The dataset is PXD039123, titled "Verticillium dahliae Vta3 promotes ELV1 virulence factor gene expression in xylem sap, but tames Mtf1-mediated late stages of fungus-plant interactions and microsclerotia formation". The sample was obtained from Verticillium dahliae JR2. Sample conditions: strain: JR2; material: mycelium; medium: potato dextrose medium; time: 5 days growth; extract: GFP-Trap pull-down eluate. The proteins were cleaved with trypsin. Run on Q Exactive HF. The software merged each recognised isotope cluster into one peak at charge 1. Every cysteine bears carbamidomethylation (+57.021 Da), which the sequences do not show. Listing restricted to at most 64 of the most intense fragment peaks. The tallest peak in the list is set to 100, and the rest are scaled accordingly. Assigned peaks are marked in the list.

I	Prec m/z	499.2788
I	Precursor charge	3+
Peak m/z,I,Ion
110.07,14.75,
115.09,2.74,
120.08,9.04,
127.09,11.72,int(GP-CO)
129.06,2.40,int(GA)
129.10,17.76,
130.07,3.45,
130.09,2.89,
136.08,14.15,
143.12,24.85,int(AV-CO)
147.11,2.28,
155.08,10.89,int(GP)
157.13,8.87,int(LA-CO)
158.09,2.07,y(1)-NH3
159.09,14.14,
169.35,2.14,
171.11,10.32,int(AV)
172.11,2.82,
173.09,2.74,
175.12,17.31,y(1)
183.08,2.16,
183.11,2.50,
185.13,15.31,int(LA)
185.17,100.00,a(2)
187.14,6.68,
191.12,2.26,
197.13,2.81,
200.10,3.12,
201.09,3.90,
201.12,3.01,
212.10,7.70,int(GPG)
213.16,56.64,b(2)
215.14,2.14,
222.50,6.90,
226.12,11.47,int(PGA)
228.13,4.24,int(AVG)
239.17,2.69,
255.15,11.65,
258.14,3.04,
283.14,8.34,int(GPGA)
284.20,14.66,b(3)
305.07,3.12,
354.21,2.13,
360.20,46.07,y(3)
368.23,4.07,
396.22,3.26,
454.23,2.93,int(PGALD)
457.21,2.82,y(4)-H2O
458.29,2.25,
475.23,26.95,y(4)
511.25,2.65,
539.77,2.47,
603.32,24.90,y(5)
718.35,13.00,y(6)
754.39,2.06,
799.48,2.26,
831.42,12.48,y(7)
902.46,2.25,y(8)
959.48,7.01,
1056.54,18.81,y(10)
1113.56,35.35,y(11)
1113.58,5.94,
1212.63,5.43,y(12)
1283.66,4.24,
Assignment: VLAVGPGALDKN(deam)GQR
ID confidence: near certain
Calculated monoisotopic mass: 1494.8154 Da | Backbone bonds with an ion: 11 of 14 | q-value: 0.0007 | Protein: 10 kDa heat shock protein (BJF96_g10250, A0A2J8FH38) | Residues: 48-62 | Organism: Verticillium dahliae | Neutral mass: 1494.815 Da